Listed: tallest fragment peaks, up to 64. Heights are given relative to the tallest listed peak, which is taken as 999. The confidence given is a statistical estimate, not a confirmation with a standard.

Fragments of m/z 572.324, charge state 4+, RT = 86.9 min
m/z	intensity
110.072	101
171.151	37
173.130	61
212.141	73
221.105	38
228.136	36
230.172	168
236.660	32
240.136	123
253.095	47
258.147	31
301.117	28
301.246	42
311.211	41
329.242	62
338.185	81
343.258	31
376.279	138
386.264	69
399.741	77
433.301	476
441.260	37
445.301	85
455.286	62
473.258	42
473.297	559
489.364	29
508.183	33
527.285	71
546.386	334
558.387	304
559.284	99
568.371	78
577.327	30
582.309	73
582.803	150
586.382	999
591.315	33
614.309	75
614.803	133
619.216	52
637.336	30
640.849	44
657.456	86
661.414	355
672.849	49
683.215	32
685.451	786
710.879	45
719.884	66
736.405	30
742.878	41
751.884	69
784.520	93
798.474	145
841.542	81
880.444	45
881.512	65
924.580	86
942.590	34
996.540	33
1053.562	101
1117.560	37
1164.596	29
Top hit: [TMT6plex]-VGSIVVGTVQGDM[Oxidation]HDIGK[TMT6plex] (confidence 99%)
Modified residues: a TMT 6/10/11-plex tag on the N-terminus, oxidation on M13 and a TMT 6/10/11-plex tag on K18
Molecular formula: C93[13C]8H170N24[15N]2O31S
Matched intensity: 86%
Cleavages seen: 15 of 17
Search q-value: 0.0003
From protein: Cobalamin-binding protein (DSY2721, Q24TY2)
Position in protein: 113-130
Organism: Desulfitobacterium hafniense
Stretches of unproven order: V9-Q10, G11-D12
Fragment annotation:
110.072	101	H immonium
171.151	37	unknown
173.130	61	unknown
212.141	73	unknown
221.105	38	unknown
228.136	36	int VQ
230.172	168	tag ion
236.660	32	unknown
240.136	123	int GSI-H2O
253.095	47	int HD
258.147	31	int GSI
301.117	28	int QGD
301.246	42	a1
311.211	41	unknown
329.242	62	b1
338.185	81	unknown
343.258	31	unknown
376.279	138	y1
386.264	69	b2
399.741	77	y5 2+
433.301	476	y2
441.260	37	y6-CH4SO 2+
445.301	85	a3
455.286	62	b3-H2O
473.258	42	y6 2+
473.297	559	b3
489.364	29	unknown
508.183	33	unknown
527.285	71	y8-CH4SO 2+
546.386	334	y3
558.387	304	a4
559.284	99	y8 2+
568.371	78	b4-H2O
577.327	30	unknown
582.309	73	unknown
582.803	150	unknown
586.382	999	b4
591.315	33	unknown
614.309	75	y9-H2O 2+
614.803	133	y9-NH3 2+
619.216	52	unknown
637.336	30	unknown
640.849	44	y10-CH4SO 2+
657.456	86	a5
661.414	355	y4
672.849	49	y10 2+
683.215	32	unknown
685.451	786	b5
710.879	45	unknown
719.884	66	y12-CH4SO 2+
736.405	30	unknown
742.878	41	y12-H2O 2+
751.884	69	y12 2+
784.520	93	b6
798.474	145	y5
841.542	81	b7
880.444	45	unknown
881.512	65	y6-CH4SO
924.580	86	b8-H2O
942.590	34	b8
996.540	33	y7-CH4SO
1053.562	101	y8-CH4SO
1117.560	37	y8
1164.596	29	unknown

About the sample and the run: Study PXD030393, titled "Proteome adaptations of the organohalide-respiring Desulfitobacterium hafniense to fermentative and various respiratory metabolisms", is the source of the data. Sample organism: Desulfitobacterium hafniense DCB-2. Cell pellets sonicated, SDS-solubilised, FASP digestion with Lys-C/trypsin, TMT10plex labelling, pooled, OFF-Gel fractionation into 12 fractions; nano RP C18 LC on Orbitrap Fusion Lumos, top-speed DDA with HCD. The peptides come from proteins digested with trypsin. Fragmentation was carried out by HCD, with Orbitrap Fusion Lumos as the instrument.